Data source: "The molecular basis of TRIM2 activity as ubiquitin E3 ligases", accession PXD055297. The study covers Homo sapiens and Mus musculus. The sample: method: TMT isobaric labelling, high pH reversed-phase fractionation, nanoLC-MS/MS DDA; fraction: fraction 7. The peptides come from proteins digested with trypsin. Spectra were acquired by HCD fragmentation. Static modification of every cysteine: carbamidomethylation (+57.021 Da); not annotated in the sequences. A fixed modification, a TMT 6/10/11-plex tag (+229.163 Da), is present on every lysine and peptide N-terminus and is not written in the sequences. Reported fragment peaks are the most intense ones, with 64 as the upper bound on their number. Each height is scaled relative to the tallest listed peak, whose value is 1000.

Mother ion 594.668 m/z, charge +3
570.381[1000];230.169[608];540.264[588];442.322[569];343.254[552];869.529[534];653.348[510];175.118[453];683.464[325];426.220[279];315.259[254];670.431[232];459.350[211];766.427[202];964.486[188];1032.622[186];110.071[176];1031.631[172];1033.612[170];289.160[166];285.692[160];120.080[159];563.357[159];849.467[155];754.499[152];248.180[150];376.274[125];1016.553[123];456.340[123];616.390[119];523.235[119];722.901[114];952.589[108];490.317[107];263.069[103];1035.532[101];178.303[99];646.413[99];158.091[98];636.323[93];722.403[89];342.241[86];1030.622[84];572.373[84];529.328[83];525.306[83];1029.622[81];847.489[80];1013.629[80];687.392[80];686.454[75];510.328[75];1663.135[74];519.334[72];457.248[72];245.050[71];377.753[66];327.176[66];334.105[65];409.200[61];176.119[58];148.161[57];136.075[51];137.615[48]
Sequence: LVQLADM[Oxidation]LLNHNR
Probability correct: 0.99
Runners-up: nothing close
Modified residues: oxidation on M7
Explained intensity: 63%
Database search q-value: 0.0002
Source protein: Myb-binding protein 1A (Mybbp1a, Q7TPV4)
Protein positions: 543-555
Precursor neutral mass: 1780.982 Da
Stretches of unproven order: none
Ion assignments: 175.118 y1+; 289.160 y2+; 426.220 y3+; 540.264 y4+; 653.348 y5+; 327.176 y5++; 766.427 y6+; 343.254 b1+; 442.322 b2+; 570.381 b3+; 683.464 b4+; 754.499 b5+; 869.529 b6+; 1016.553 b7+; 158.091 y1-NH3+; 523.235 y4-NH3+; 636.323 y5-NH3+; 849.467 y7-CH4SO+; 1035.532 y9-CH4SO+; 315.259 a1+; 263.069 internal DM[Oxidation]; 334.105 internal ADM[Oxidation]; 110.071 immonium H; 230.169 cleaved tag; 176.119 y1+ M+1